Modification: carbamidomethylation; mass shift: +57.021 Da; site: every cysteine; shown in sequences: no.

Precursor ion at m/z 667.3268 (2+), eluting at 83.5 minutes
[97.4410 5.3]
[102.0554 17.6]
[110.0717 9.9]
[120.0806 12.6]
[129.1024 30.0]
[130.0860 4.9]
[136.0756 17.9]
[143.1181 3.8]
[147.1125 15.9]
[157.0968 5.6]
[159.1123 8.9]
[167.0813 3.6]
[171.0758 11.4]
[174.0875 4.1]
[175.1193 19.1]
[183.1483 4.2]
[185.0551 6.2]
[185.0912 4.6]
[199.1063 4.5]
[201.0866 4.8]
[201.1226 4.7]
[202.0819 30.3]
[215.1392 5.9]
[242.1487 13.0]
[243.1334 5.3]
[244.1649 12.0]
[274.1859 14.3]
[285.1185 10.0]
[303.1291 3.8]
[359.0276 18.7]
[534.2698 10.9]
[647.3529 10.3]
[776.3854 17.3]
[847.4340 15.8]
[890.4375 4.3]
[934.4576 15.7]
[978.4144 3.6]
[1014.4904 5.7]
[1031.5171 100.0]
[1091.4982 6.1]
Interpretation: NSTPSAELMEVR (99%)
Modifications: none | Elemental formula: C54H92N16O21S | Bond coverage: 8 of 11 | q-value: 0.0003 | From protein: Neurobeachin (Nbea, Q9EPN1) | Residues: 844-855 | Observed mass: 1332.639 Da
Annotation:
  175.1193 y1+ +R
  274.1859 y2+ +V
  534.2698 y4+ +ME
  647.3529 y5+ +L
  847.4340 y7+ +AE
  934.4576 y8+ +S
  1031.5171 y9+ +P
  202.0819 b2+ +NS
  303.1291 b3+ +T
  1014.4904 y9-NH3+
  185.0551 b2-NH3+
  285.1185 b3-H2O+
  174.0875 a2+
  157.0968 internal-PS-CO
  167.0813 internal-PS-H2O
  185.0912 internal-PS
  199.1063 internal-TP
  201.0866 internal-AE
  215.1392 internal-EL-CO
  243.1334 internal-EL
  102.0554 E immonium

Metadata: The sample was obtained from Mus musculus. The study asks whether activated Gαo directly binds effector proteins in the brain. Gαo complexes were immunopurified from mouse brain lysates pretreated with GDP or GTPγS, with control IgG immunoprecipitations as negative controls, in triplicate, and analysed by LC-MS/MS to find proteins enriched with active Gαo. Conditions of this sample: material: whole brain lysate immunoprecipitate; treatment: anti-Gαo IP, GDP; dose: 100 µM nucleotide; extract: gel plug in-gel tryptic digest. The proteins had been digested by trypsin. The peptides were measured on Q Exactive Plus.